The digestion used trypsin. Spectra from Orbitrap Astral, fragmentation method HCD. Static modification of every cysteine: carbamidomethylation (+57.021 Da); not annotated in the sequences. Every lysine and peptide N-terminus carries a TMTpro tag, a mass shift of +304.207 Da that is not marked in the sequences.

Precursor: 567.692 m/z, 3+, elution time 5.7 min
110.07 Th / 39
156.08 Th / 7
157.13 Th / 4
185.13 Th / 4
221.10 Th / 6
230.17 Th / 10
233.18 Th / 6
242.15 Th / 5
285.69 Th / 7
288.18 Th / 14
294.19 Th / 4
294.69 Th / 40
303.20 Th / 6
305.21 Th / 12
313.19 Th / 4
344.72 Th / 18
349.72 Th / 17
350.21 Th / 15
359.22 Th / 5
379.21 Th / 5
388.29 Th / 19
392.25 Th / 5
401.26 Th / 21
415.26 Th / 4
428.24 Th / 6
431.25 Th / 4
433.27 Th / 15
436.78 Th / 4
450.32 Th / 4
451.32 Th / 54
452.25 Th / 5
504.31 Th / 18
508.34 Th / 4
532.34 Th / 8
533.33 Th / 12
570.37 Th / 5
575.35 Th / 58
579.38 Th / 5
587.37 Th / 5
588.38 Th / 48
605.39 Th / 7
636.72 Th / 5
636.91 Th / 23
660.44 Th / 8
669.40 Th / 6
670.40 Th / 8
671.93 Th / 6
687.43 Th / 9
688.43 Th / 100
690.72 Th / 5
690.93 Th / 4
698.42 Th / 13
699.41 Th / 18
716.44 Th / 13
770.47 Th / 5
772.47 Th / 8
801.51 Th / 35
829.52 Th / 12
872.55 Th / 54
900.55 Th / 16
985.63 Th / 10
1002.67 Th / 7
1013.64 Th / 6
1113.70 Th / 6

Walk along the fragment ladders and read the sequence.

Precursor m/z 567.692, charge 3+, neutral mass 1700.054 Da.

y series from the C-terminal end, starting value H2O + H+ (19.018):
y1 451.32: +432.30 = K(+304.21)
y2 588.38: +137.06 = H
y3 716.44: +128.06 = Q
y4 829.52: +113.08 = L/I
y5 900.55: +71.03 = A
y6 1013.64: +113.09 = L/I
Going from the last y ion to the whole peptide (MH+): 687.42 = a gap, not read here

From a start of one proton (1.007), the b ions read from the N-terminal end:
b1 433.27: +432.26 = Q with the terminal +304.21
b2 504.31: +71.04 = A
b3 575.35: +71.04 = A
b4 688.43: +113.08 = L/I
b5 801.51: +113.08 = L/I
b6 872.55: +71.04 = A
b7 985.63: +113.08 = L/I
b8 1113.70: +128.07 = Q
From the end of the b ladder to the whole peptide (MH+, less water): 569.35 = a mass that would fit H + K(+304.21)

It matches QAALLALQHK, which is 1700.059 Da by calculation. Telling L from I takes more than these masses.

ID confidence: secure
What each peak is:
451.32	y1+
588.38	y2+
294.69	y2++
716.44	y3+
829.52	y4+
415.26	y4++
900.55	y5+
1013.64	y6+
433.27	b1+
504.31	b2+
575.35	b3+
688.43	b4+
801.51	b5+
872.55	b6+
985.63	b7+
1113.70	b8+
570.37	y2-H2O+
698.42	y3-H2O+
699.41	y3-NH3+
350.21	y3-NH3++
660.44	a4+
157.13	AL-CO internal
185.13	AL internal
242.15	LQ internal
313.19	ALQ internal
379.21	LQH internal
110.07	Imm-H
305.21	cleaved tag